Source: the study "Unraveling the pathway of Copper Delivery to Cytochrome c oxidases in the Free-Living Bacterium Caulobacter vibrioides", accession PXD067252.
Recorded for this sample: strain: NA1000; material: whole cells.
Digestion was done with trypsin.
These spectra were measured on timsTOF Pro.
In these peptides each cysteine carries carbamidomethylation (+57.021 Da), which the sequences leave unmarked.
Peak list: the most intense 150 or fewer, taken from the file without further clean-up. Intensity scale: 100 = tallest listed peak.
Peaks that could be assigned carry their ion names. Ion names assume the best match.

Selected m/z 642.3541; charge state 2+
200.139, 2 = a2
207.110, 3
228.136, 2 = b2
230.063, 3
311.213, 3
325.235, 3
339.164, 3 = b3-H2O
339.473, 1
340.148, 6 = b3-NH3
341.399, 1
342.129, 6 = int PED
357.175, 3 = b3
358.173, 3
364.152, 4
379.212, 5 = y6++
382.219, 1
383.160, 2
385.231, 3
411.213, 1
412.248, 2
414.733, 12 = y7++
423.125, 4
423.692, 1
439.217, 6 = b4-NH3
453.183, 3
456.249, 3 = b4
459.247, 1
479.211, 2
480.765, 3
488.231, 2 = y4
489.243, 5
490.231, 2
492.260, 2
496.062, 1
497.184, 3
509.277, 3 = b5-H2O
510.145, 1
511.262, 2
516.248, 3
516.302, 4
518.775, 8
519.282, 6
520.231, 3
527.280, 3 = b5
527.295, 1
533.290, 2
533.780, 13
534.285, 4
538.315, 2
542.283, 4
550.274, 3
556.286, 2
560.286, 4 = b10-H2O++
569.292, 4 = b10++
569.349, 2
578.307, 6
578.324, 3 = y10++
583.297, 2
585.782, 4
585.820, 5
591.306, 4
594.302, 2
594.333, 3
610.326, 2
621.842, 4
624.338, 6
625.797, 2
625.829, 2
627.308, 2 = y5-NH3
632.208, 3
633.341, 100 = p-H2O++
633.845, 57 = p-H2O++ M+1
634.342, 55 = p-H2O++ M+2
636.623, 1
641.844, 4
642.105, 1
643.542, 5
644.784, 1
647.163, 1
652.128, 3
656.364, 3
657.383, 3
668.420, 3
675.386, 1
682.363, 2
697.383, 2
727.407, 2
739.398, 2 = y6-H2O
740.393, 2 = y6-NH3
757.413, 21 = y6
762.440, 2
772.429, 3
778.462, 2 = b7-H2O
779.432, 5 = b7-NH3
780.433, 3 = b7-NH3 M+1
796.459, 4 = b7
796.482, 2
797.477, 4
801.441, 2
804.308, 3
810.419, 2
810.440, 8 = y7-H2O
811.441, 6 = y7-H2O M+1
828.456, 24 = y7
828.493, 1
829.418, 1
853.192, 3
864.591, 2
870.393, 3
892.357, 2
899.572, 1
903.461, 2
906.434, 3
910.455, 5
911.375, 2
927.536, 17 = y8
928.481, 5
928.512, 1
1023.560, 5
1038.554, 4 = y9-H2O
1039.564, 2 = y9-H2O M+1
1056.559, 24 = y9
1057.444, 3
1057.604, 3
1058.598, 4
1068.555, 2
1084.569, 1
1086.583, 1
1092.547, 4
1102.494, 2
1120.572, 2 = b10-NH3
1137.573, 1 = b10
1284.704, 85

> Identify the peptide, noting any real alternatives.
QVEVALRPEDK [99%]

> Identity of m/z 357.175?
That peak, m/z 357.175, is b3: the first 3 residues (QVE), charge 1+.

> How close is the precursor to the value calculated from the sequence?
Expected m/z 642.3513; deviation +4.3 ppm.